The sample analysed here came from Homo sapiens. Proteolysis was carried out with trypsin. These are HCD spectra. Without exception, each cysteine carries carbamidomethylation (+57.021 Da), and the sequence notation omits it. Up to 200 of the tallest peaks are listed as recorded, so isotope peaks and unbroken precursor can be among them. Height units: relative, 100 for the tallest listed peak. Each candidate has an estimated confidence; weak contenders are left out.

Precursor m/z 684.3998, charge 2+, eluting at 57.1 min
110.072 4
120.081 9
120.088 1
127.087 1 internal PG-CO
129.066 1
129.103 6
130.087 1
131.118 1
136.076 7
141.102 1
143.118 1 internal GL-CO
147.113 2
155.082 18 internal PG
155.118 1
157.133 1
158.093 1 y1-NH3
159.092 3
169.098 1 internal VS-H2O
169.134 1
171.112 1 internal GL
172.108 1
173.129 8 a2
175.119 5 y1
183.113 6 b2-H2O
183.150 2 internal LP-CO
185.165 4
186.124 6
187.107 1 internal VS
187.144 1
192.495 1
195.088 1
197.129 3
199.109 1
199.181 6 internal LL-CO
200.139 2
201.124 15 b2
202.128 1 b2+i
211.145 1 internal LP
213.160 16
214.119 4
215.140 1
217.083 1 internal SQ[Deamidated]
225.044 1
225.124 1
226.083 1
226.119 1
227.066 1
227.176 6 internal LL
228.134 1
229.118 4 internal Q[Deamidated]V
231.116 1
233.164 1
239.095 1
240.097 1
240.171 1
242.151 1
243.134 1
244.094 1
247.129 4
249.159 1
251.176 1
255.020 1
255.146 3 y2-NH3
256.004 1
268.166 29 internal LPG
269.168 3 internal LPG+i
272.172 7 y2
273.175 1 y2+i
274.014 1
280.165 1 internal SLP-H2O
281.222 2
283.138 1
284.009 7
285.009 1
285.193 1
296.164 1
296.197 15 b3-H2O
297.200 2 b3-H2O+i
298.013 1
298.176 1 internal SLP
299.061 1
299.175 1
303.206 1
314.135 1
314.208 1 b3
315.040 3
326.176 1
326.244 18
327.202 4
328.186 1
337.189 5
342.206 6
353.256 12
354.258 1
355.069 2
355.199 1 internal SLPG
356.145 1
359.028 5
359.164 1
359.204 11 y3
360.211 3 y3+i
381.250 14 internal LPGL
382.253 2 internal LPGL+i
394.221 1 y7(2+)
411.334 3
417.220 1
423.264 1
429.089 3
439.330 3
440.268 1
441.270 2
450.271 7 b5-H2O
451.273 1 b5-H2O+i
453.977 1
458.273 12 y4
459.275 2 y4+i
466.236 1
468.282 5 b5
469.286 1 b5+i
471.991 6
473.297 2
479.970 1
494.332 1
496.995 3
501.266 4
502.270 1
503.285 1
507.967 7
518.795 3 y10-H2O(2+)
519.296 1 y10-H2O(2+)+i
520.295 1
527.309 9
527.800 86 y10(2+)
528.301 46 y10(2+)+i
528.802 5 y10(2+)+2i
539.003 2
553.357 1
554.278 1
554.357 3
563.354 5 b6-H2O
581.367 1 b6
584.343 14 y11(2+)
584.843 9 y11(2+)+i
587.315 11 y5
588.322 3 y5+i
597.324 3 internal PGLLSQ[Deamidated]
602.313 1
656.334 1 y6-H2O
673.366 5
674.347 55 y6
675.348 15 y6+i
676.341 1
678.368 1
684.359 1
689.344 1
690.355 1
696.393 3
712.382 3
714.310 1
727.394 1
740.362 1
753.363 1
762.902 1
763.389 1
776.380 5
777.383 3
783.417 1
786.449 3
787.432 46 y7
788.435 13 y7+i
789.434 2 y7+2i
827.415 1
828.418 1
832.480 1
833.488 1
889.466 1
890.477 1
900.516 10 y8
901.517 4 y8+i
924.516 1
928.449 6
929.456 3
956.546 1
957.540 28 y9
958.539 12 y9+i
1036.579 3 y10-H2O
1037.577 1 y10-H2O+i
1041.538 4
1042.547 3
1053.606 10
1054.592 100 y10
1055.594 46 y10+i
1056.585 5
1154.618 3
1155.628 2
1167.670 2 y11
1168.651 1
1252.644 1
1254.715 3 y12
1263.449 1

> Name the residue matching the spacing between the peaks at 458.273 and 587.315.
Measured gap 129.042 versus residue mass 129.043: a match to glutamine (Q) with deamidation.

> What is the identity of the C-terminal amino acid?
Arginine, R.

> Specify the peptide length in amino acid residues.
Residues: 13.

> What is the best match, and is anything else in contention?
LSLPGLLSQ[Deamidated]VSPR
Conf.: high, 99%

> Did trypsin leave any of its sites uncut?
Missed cleavages: none.

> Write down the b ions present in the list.
b2, b3, b5 and b6.

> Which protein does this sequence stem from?
Alsin (ALS2, Q96Q42), residues 482 to 494.

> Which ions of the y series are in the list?
y1, y2, y3, y4, y5, y6, y7, y8, y9, y10, y11 and y12.